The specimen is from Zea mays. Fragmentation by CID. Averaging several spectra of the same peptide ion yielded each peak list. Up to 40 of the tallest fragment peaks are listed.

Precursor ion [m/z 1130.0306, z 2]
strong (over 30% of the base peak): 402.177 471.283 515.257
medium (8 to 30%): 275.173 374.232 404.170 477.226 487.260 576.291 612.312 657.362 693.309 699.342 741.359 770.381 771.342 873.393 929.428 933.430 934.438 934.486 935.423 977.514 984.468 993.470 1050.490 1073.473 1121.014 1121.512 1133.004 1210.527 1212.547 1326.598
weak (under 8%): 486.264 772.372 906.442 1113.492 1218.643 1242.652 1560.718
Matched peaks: y(2)+ +QK (275.17); y(3)+ +V (374.23); y(4)+ +P (471.28); y(5)+ +W (657.36); y(7)+ +NY (934.49); y(9)+ +YD (1212.55); y(10)+ +N (1326.60); y(12)+ +AY (1560.72); y(15)++ +LPS (929.43); y(16)++ +Q (993.47); y(17)++ +C[Carbamidomethyl] (1073.47); b(3)+ +IC[Carbamidomethyl]Q (402.18); b(4)+ +L (515.26); b(5)+ +P (612.31); b(6)+ +S (699.34); b(7)+ +A (770.38); b(8)+ +Y (933.43); b(10)+ +NY (1210.53); y(16)-H2O++ (984.47); a(4)+ (487.26); precursor-H2O++ (1121.01); precursor-NH3++ (1121.51)
Likeliest peptide: IC[Carbamidomethyl]QLPSAYNYDNYWPVQK [0.99]
Mods: carbamidomethylation on C2; Elemental formula: C104H147N25O30S; Theoretical neutral mass: 2258.0466 Da; Backbone bonds with an ion: 15 of 17; Order taken from the database: N12-Y13, Q17-K18